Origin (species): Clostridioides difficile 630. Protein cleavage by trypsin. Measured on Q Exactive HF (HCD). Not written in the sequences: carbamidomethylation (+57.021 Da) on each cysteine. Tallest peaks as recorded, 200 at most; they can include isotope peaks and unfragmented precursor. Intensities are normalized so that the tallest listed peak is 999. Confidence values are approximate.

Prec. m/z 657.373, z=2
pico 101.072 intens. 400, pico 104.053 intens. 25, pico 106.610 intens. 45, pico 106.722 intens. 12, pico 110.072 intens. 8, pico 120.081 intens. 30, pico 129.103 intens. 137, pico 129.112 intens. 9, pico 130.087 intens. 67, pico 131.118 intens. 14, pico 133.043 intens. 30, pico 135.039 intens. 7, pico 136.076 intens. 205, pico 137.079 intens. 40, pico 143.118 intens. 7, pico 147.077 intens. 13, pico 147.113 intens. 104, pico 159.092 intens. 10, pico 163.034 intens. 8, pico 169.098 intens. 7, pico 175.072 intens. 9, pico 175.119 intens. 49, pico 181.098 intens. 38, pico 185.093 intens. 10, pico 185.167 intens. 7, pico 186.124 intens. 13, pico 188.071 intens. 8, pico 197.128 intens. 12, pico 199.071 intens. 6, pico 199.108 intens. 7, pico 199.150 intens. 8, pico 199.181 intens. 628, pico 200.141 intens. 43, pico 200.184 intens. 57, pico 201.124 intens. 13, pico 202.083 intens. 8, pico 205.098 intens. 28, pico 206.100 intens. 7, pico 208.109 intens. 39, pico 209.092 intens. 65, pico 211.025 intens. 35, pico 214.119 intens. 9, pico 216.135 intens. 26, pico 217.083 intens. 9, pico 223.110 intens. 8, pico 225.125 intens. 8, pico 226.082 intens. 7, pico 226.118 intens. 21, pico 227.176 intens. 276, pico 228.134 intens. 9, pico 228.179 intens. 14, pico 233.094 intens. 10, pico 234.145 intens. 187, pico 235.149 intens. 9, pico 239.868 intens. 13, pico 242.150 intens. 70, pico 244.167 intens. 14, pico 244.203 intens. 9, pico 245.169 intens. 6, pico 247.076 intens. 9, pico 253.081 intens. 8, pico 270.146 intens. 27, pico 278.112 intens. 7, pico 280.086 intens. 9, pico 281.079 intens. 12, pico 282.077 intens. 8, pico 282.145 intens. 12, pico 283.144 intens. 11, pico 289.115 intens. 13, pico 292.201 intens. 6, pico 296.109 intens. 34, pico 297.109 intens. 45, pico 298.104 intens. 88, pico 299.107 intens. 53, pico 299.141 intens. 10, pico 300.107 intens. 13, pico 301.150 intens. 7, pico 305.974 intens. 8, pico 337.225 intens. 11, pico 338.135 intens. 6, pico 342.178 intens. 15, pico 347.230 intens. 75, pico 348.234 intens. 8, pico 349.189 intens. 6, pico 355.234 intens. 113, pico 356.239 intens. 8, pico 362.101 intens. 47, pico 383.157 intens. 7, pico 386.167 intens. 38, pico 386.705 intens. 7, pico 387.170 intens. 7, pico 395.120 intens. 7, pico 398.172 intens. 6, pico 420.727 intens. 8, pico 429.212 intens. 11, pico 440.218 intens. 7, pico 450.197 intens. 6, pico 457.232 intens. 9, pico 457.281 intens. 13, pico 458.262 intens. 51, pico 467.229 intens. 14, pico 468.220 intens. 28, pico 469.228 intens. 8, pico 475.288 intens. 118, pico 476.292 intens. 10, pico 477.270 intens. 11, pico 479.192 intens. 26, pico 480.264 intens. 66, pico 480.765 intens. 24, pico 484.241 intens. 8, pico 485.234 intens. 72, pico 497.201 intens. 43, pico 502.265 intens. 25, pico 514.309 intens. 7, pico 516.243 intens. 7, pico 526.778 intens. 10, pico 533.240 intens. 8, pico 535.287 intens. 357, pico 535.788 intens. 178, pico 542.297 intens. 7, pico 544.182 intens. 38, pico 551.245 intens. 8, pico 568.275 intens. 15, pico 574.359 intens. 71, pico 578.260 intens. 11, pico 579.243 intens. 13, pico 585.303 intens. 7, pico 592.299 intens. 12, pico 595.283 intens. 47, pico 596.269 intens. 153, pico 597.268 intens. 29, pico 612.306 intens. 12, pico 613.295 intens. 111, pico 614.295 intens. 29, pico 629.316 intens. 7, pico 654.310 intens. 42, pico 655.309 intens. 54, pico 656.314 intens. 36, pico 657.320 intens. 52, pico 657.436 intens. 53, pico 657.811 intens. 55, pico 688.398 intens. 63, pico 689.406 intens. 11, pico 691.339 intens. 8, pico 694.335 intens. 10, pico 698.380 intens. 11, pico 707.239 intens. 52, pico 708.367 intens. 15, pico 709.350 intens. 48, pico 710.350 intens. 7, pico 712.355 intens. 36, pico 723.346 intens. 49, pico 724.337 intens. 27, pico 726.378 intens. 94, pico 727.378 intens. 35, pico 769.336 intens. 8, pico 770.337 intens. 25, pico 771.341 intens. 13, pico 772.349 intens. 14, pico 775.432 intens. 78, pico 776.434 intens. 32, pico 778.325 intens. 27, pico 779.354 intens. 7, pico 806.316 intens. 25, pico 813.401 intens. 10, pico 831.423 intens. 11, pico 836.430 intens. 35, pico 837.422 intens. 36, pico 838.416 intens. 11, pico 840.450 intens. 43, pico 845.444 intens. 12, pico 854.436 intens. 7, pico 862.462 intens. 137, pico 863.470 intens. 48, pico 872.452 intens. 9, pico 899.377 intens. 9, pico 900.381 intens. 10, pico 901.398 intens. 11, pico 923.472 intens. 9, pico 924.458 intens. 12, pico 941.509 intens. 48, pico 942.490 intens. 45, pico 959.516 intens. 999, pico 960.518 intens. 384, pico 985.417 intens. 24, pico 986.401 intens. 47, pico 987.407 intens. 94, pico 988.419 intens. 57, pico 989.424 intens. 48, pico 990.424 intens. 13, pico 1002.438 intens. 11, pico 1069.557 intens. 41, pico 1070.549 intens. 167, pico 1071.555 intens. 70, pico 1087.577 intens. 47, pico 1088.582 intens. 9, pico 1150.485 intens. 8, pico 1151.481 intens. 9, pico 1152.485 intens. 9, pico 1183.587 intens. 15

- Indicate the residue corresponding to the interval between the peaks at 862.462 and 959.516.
  The two peaks differ by 97.054; this matches proline (P), residue mass 97.053.

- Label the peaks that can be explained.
  147.113 (y1 +K) | 234.145 (y2 +S) | 347.230 (y3 +I) | 475.288 (y4 +Q) | 574.359 (y5 +V) | 688.398 (y6 +N) | 775.432 (y7 +S) | 862.462 (y8 +S) | 959.516 (y9 +P) | 480.264 (y9^2+) | 1087.577 (y10 +Q) | 227.176 (b2 +LI) | 355.234 (b3 +Q) | 129.103 (y1-H2O) | 130.087 (y1-NH3) | 216.135 (y2-H2O) | 457.281 (y4-H2O) | 458.262 (y4-NH3) | 845.444 (y8-NH3) | 941.509 (y9-H2O) | 942.490 (y9-NH3) | 1069.557 (y10-H2O) | 1070.549 (y10-NH3) | 535.287 (y10-H2O^2+) | 337.225 (b3-H2O) | 199.181 (a2) | 147.077 (internal SS-CO) | 175.072 (internal SS) | 185.093 (internal PS) | 186.124 (internal NV-CO) | 200.141 (internal VQ-CO) | 201.124 (internal IS) | 202.083 (internal SN) | 214.119 (internal NV) | 226.118 (internal QP) | 228.134 (internal VQ) | 242.150 (internal IQ) | 289.115 (internal SSN) | 301.150 (internal SNV) | 342.178 (internal NVQ) | 386.167 (internal PSSN) | 429.212 (internal SNVQ) | 485.234 (internal PSSNV) | 613.295 (internal PSSNVQ) | 101.072 (imm(Q)) | 200.184 (a2 13C) | 228.179 (b2 13C) | 235.149 (y2 13C) | 348.234 (y3 13C) | 356.239 (b3 13C) | 387.170 (internal PSSN 13C) | 476.292 (y4 13C) | 480.765 (y9^2+ 13C) | 535.788 (y10-H2O^2+ 13C) | 614.295 (internal PSSNVQ 13C) | 689.406 (y6 13C) | 776.434 (y7 13C) | 863.470 (y8 13C) | 960.518 (y9 13C) | 1071.555 (y10-NH3 13C) | 1088.582 (y10 13C)

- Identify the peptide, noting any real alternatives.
  LIQPSSNVQISK, 0.99

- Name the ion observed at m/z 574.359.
  What appears at m/z 574.359 is y5, namely the last 5 residues (VQISK), charge 1+.

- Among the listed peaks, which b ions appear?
  b2 and b3.